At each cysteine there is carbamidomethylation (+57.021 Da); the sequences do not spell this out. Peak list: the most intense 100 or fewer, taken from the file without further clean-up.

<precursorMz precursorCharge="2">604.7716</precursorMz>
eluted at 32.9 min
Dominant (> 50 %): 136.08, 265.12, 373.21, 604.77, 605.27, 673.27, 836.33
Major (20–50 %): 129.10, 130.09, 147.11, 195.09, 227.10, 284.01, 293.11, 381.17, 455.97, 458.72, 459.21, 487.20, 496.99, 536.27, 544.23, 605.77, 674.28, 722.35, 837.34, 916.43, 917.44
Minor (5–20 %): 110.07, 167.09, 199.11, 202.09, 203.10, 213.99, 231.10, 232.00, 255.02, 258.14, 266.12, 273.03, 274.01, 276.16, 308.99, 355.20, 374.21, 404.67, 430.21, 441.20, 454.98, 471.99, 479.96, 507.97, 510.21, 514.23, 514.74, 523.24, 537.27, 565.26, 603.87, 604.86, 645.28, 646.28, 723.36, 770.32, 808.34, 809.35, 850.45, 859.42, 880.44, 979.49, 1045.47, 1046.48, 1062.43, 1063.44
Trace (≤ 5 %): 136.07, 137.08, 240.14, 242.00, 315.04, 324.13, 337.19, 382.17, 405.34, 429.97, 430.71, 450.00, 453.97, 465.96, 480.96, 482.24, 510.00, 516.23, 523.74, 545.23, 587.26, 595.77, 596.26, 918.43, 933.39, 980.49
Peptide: YEGHWYPEK 0.99
PTMs: none
Error: -1.0 ppm
Explained intensity: 74%
Cleavages seen: 8 of 8
Precursor neutral mass: 1207.529 Da
Order not shown by the fragments: none
Identified fragments:
- H immonium, 110.07
- y1-H2O+, 129.10
- y1-NH3+, 130.09
- Y immonium, 136.08
- Y immonium isotope, 137.08
- y1+, 147.11
- int GH-CO, 167.09
- int GH, 195.09
- int PE-CO, 199.11
- int PE, 227.10
- y2-H2O+, 258.14
- a2+, 265.12
- a2+ isotope, 266.12
- y2+, 276.16
- b2+, 293.11
- int EGH, 324.13
- y3-H2O+, 355.20
- y3+, 373.21
- y3+ isotope, 374.21
- int GHW, 381.17
- y6++, 430.21
- y7++, 458.72
- b4+, 487.20
- int EGHW, 510.21
- y8-H2O++, 514.23
- y8-H2O++ isotope, 514.74
- y8++, 523.24
- y8++ isotope, 523.74
- y4+, 536.27
- y4+ isotope, 537.27
- int GHWY, 544.23
- int GHWY isotope, 545.23
- p-H2O++, 595.77
- p-H2O++ isotope, 596.26
- p++, 604.77
- p++ isotope, 605.27
- p++ 2nd isotope, 605.77
- a5+, 645.28
- a5+ isotope, 646.28
- b5+, 673.27
- b5+ isotope, 674.28
- y5+, 722.35
- a6+, 808.34
- b6+, 836.33
- b6+ isotope, 837.34
- y6+, 859.42
- y7+, 916.43
- y7+ isotope, 917.44
- y7+ 2nd isotope, 918.43
- b7+, 933.39
- y8+, 1045.47
- y8+ isotope, 1046.48
- b8+, 1062.43
- b8+ isotope, 1063.44

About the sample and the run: Organism: Homo sapiens. The digesting enzyme was trypsin. Fragmentation used: HCD.